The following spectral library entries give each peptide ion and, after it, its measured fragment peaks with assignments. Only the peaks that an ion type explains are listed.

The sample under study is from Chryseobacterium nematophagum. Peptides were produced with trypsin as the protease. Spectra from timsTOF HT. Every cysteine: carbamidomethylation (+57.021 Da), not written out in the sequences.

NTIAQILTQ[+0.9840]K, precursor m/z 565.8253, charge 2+
311.17	6	b3-H2O
313.19	7	internal IAQ
329.18	2	b3
377.20	9	y3
426.27	6	internal IAQI
457.27	2	internal ILTQ[+0.9840]
472.28	1	y4-H2O
490.29	17	y4
510.27	1	b5-H2O
603.37	17	y5
623.35	3	b6-H2O
624.34	1	b6-NH3
641.36	2	b6
713.41	9	y6-H2O
714.40	7	y6-NH3
731.43	26	y6
784.45	5	y7-H2O
802.47	100	y7
897.55	2	y8-H2O
915.55	48	y8
998.60	1	y9-H2O
1016.60	4	y9
Estimated confidence: almost certain

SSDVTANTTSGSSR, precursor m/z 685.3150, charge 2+
290.09	11	b3
482.22	7	y10-H2O 2+
490.21	20	b5
493.23	13	y5
543.24	13	b6-H2O
561.25	7	b6
589.78	8	y12-NH3 2+
594.29	26	y6
676.32	22	prec-H2O 2+
676.79	9	prec-NH3 2+
695.33	17	y7
791.36	13	y8-H2O
809.38	33	y8
863.38	6	y9-NH3
880.41	71	y9
964.43	15	b10
981.46	100	y10
1080.53	18	y11
1264.56	13	y13-H2O
1369.62	92	prec
Estimated confidence: almost certain

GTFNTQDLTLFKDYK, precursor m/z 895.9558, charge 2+
310.18	5	y2
420.19	1	b4
425.20	4	y3
503.23	2	b5-H2O
521.24	3	b5
553.30	5	y4
631.28	2	b6-H2O
649.29	1	b6
700.37	8	y5
746.31	2	b7-H2O
764.33	2	b7
813.45	6	y6
860.38	1	b8-NH3
877.41	1	b8
914.50	6	y7
960.45	2	b9-H2O
978.45	1	b9
1027.58	5	y8
1073.53	1	b10-H2O
1142.61	6	y9
1253.65	1	y10-NH3
1270.67	2	y10
1371.72	5	y11
1467.74	3	y12-H2O
1481.72	1	b13
1485.76	1	y12
1614.81	4	y13-H2O
1632.83	8	y13
1733.87	1	y14
1790.90	100	prec
Estimated confidence: almost certain